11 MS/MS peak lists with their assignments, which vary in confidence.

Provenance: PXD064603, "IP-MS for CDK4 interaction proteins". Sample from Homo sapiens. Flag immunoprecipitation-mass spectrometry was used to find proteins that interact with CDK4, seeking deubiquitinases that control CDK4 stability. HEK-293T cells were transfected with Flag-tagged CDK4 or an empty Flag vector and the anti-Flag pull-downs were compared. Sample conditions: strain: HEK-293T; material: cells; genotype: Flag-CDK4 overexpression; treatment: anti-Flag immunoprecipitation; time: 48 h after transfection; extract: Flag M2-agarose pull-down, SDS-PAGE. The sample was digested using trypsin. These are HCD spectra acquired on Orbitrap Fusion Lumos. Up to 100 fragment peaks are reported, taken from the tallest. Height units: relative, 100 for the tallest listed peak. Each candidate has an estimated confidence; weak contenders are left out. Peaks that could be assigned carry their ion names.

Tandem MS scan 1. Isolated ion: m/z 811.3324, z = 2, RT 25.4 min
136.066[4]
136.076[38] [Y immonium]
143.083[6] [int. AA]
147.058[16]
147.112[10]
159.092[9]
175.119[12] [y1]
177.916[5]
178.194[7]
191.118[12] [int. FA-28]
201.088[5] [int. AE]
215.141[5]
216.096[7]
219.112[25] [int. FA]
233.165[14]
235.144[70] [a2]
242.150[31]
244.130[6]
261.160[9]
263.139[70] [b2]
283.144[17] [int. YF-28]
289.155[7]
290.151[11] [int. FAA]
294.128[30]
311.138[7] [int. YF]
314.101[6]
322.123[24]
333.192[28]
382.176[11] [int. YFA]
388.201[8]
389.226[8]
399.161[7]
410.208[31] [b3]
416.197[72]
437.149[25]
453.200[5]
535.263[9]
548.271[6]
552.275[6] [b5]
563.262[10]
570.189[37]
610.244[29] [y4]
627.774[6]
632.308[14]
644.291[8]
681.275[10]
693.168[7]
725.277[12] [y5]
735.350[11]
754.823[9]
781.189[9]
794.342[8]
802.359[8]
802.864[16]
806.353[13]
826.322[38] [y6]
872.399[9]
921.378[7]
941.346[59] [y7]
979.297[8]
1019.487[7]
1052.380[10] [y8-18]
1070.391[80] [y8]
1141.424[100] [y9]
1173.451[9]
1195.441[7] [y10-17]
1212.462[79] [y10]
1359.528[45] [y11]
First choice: VYFAAEDTDC[Propionamide]C[Carbamidomethyl]TR
Posterior probability: 75%
Also possible: -

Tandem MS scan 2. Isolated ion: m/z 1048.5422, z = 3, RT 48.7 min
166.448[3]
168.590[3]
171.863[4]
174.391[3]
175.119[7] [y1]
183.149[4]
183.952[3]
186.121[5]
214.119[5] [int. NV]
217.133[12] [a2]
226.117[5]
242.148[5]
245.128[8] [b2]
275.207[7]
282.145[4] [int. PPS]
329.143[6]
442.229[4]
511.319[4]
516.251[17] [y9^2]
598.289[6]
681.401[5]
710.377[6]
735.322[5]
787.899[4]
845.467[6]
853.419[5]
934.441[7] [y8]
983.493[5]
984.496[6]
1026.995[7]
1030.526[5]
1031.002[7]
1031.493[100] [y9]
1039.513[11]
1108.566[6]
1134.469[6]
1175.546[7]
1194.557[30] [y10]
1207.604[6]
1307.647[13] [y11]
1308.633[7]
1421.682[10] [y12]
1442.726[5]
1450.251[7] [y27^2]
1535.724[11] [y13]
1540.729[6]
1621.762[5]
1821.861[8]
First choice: FPPSPLASKPTVSVSINNLYPGC[Carbamidomethyl]E[Methyl]NVSVR
Posterior probability: 35%
Also possible: -

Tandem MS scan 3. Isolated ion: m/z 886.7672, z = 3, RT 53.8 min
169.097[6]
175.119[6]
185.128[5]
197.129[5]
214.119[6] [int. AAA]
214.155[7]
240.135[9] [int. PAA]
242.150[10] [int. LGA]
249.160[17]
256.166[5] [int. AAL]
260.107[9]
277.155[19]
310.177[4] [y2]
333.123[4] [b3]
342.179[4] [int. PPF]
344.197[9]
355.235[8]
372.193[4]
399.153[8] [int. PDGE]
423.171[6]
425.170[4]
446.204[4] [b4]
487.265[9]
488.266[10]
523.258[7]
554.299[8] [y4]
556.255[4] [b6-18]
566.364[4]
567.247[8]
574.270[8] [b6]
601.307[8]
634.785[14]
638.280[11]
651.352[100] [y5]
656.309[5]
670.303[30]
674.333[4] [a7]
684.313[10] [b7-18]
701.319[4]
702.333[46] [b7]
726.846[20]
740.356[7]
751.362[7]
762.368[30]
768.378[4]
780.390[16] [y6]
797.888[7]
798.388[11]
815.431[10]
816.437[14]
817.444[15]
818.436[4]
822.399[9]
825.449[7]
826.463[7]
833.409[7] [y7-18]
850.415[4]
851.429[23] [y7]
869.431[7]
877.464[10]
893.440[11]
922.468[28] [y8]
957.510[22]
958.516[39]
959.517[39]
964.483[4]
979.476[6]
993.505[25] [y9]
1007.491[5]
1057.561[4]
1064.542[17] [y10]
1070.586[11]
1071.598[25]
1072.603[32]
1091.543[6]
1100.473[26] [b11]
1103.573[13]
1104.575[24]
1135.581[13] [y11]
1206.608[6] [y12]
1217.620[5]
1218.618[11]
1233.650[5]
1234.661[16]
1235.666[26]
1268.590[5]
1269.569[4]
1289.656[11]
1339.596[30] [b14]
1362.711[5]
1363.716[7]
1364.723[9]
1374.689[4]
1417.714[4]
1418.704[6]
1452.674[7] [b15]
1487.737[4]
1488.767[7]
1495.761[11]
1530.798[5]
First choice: C[Propionamide]GTLGAQPDGEPAALAAAAAAEPPFYK
Posterior probability: 70%
Also possible: -

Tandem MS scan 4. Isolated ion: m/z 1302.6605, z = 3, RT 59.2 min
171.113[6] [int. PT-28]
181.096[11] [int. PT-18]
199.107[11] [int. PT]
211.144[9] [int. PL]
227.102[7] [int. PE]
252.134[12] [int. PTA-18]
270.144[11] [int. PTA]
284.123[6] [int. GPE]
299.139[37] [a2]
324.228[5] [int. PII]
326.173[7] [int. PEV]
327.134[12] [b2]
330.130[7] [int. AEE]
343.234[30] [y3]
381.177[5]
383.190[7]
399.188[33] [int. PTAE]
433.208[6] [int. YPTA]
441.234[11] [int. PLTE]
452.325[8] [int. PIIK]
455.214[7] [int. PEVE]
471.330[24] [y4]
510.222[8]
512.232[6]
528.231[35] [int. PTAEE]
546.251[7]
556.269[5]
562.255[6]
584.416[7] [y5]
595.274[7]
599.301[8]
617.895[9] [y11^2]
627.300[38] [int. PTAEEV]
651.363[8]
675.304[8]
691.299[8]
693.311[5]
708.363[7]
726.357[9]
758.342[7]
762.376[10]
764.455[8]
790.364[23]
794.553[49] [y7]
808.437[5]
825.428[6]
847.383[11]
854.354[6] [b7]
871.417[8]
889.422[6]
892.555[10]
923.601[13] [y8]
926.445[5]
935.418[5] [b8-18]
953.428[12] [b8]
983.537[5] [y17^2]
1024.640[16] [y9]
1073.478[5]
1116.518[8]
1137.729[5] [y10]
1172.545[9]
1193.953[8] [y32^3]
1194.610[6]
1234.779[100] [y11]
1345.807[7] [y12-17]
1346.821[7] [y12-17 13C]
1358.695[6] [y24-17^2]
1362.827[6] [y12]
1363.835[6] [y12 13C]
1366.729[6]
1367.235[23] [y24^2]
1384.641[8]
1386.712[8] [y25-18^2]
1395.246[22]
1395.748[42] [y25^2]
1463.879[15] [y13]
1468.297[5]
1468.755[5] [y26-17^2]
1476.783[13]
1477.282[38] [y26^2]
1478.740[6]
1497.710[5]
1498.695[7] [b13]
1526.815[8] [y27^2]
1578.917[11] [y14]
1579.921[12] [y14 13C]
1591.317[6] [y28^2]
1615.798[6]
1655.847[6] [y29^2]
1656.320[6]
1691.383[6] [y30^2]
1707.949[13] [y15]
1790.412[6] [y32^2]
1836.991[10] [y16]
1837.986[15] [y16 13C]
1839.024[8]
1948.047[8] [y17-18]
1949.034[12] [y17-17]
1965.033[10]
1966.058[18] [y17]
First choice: YYPTAEEVYGPEVETIVQ[Deamidated]EEDTQPLTEPIIKPVK
Posterior probability: 80%
Also possible: -

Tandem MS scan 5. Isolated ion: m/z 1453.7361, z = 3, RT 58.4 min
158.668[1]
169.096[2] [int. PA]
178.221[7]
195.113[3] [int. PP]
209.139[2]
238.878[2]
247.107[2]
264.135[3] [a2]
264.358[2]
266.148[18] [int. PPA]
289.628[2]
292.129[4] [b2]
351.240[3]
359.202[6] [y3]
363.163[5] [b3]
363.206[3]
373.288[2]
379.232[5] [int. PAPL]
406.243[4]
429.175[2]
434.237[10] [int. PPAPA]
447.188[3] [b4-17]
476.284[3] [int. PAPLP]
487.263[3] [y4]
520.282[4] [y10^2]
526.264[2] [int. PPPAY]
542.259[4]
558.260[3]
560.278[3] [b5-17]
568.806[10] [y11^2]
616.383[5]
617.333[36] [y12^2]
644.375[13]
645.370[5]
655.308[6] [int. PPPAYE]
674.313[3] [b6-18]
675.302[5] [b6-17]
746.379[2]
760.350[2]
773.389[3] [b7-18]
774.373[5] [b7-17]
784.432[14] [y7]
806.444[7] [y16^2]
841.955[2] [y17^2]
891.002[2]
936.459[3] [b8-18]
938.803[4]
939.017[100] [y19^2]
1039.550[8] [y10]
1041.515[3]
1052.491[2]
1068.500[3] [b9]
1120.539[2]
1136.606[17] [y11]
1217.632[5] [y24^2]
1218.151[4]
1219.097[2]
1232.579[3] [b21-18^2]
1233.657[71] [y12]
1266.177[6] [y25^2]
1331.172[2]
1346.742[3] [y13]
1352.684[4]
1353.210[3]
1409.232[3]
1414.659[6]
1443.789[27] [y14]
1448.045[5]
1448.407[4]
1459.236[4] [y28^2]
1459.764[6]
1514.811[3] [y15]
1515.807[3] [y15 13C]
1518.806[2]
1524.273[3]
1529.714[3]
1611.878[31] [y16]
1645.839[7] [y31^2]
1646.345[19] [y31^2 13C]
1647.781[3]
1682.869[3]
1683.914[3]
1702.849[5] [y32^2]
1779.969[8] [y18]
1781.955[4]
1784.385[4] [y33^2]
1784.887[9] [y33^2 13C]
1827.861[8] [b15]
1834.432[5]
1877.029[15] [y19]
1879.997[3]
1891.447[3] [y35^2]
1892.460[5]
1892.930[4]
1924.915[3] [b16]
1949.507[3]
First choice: QYATLDVYNPFETREPPPAYEPPAPAPLPPPSAPSLQPSR isolated at M+1
Posterior probability: 99%
Also possible: -
Intensity explained: 77%; Bonds covered: 22 of 39; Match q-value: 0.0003; Residues whose order the peaks leave open: Q1-Y2, T4-L5, D6-V7, P10-E12, T13-E15, P17-E21, P31-A33, P34-L36, P38-R40

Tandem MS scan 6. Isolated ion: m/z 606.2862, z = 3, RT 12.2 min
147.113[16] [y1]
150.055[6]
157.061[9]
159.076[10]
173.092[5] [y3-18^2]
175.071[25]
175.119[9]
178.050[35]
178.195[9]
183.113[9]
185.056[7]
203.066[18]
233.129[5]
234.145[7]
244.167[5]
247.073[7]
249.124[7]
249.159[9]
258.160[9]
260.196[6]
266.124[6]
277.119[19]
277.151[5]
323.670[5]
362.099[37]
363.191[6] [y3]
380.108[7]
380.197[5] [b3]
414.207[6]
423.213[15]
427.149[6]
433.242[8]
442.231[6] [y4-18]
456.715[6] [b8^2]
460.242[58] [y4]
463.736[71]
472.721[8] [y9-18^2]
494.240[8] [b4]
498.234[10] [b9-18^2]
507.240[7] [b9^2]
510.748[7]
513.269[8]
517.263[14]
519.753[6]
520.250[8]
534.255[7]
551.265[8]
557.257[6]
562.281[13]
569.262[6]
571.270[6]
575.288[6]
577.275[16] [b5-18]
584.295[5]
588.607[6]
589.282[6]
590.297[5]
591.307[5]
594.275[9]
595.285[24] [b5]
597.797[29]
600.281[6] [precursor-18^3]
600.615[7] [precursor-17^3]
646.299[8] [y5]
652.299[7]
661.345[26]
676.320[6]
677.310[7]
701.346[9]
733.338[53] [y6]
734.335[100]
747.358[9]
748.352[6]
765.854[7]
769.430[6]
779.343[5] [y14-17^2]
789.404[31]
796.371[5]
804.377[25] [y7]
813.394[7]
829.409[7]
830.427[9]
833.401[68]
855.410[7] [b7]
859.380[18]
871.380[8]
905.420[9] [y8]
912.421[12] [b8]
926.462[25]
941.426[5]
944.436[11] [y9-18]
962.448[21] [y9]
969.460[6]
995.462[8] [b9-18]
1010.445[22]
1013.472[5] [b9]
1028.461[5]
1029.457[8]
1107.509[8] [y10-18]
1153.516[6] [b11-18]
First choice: ELHNTPYGTASE[Carbamidomethyl]PSEK
Posterior probability: 65%
Also possible: -

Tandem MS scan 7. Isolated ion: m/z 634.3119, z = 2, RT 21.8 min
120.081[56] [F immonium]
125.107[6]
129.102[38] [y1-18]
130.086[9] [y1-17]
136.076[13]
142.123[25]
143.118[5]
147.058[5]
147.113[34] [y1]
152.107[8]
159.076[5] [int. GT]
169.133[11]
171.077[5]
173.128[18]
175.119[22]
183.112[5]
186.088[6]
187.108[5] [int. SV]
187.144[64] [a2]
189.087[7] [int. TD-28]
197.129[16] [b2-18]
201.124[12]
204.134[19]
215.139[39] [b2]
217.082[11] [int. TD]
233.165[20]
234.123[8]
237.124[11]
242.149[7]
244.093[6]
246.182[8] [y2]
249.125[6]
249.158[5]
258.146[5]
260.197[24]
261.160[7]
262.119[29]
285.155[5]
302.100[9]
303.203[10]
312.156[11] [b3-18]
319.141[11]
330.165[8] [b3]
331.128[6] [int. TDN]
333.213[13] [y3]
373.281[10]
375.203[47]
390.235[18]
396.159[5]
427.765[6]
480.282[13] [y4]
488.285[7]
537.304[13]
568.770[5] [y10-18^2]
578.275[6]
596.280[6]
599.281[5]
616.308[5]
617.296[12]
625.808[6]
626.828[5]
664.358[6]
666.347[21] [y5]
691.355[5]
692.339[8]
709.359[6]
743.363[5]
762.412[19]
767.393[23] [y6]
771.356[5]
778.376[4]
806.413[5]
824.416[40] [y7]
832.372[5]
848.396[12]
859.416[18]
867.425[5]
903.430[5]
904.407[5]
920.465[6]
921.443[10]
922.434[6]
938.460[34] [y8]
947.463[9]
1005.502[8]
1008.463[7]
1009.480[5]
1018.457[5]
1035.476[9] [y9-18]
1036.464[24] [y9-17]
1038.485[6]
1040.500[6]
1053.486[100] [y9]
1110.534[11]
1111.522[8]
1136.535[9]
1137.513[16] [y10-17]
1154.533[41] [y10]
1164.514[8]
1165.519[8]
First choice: LTDNGTE[Carbamidomethyl]FSVK
Posterior probability: 70%
Also possible: -

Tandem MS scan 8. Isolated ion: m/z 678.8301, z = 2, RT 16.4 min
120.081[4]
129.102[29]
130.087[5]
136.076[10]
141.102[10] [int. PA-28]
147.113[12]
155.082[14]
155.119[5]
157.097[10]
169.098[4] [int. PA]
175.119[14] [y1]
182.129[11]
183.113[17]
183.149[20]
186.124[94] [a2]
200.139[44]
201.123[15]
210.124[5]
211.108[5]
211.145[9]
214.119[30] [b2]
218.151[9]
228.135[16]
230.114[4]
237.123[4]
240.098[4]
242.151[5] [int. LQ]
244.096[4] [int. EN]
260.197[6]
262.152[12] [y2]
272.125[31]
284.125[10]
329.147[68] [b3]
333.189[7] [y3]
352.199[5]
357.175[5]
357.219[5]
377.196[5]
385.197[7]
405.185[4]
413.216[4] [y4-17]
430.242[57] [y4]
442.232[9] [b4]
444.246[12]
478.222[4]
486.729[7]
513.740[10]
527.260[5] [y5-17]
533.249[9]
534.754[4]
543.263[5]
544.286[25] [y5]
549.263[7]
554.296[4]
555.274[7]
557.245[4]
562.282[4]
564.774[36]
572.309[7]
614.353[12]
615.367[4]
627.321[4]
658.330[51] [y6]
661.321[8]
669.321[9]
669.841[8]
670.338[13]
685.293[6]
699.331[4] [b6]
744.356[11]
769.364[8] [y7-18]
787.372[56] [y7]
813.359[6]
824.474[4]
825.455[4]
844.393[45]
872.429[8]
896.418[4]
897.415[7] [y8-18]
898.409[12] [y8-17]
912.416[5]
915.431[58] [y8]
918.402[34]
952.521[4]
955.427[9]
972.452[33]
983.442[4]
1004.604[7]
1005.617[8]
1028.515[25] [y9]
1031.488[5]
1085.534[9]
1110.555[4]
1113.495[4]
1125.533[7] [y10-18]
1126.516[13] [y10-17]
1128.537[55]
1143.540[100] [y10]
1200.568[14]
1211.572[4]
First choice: [Carbamidomethyl]-GVDLQENNPASR
Posterior probability: 70%
Also possible: -

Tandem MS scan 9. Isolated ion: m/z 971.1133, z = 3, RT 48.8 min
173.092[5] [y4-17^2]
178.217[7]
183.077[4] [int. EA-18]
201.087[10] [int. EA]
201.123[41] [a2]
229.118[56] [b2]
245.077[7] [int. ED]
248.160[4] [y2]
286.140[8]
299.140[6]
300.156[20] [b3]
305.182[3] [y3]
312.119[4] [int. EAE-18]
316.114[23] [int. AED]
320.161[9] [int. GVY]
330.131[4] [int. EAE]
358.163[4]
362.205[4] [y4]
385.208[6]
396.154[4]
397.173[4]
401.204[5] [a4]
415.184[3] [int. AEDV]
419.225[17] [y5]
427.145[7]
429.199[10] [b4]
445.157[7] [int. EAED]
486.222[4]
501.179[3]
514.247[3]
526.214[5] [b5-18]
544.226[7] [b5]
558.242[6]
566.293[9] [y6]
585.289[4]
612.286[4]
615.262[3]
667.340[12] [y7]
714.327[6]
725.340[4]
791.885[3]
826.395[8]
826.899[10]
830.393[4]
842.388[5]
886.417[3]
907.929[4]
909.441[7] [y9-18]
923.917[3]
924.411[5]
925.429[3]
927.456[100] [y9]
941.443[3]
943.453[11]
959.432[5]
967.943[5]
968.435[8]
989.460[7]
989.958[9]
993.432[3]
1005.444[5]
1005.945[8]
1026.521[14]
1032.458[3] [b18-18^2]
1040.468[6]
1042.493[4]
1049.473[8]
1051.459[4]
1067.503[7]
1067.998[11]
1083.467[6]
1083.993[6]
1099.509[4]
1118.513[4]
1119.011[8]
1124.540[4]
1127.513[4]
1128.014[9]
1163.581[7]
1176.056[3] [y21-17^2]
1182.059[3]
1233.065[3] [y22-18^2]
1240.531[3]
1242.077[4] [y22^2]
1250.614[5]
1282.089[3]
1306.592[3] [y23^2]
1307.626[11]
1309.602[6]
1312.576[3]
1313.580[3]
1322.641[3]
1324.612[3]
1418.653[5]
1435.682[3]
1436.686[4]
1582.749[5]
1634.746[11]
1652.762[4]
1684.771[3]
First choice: VEAEDVGVYYC[Carbamidomethyl]AHNLELPYTFGGGTK + a sodium ion in place of a proton (+21.982 Da) (site open)
Posterior probability: 40%
Also possible: -

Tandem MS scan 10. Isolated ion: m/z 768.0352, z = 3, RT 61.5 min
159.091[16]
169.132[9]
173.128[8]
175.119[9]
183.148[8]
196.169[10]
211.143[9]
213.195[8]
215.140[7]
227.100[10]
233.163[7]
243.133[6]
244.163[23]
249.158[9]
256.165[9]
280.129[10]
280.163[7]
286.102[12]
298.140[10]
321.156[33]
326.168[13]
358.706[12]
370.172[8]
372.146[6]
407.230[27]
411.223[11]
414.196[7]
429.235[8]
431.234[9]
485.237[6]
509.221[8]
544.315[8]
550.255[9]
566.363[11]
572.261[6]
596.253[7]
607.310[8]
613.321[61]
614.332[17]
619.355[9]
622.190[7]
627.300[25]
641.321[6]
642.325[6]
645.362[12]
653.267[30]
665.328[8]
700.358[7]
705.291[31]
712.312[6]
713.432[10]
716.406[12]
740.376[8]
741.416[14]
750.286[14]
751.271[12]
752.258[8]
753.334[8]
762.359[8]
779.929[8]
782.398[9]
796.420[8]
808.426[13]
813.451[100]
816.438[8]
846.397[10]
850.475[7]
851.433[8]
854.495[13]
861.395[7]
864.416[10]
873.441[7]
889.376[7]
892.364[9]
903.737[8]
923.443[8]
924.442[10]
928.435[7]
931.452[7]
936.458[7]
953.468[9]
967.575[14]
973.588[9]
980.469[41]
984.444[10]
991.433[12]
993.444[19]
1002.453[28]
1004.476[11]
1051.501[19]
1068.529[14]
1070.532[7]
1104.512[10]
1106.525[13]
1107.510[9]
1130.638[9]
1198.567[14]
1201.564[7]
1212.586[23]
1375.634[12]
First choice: no reliable match

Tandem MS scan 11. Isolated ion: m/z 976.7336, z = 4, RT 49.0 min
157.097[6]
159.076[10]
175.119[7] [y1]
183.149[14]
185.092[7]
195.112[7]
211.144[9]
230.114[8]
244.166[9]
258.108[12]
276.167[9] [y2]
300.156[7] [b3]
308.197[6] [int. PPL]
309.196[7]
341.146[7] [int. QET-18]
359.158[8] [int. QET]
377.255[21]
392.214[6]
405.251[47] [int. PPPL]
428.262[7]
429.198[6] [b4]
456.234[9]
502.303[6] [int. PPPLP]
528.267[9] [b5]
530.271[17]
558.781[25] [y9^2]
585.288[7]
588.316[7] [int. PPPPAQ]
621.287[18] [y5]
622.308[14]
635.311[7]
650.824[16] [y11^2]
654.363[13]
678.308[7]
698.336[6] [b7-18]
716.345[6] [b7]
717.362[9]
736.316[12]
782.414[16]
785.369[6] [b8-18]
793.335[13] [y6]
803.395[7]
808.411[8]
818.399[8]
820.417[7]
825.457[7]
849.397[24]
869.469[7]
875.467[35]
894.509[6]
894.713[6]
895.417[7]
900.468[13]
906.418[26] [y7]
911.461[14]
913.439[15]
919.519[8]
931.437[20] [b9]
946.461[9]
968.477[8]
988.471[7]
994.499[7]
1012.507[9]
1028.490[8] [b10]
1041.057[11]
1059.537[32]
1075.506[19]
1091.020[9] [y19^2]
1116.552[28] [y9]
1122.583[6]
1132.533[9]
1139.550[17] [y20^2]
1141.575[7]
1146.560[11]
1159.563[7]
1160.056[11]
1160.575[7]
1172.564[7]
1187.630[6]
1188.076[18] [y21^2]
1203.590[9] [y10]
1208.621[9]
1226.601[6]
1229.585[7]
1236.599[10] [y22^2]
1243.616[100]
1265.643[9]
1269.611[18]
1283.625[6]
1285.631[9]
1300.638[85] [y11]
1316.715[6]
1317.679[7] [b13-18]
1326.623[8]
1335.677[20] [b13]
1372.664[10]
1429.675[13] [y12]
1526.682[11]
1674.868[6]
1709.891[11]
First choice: ALDEVTSSQPPPLPPPPPPAQETQEPSPILD[Carbamidomethyl]SEETR
Posterior probability: 45%
Also possible: ALDEVTSSQPPPLPPPPPPAQETQEPSPILDSE[Carbamidomethyl]ETR, probability 15%; ALDEVTSSQPPPLPPPPPPAQETQEPSPILDSEE[Carbamidomethyl]TR, probability 15%
Same sequence; the site is what is uncertain.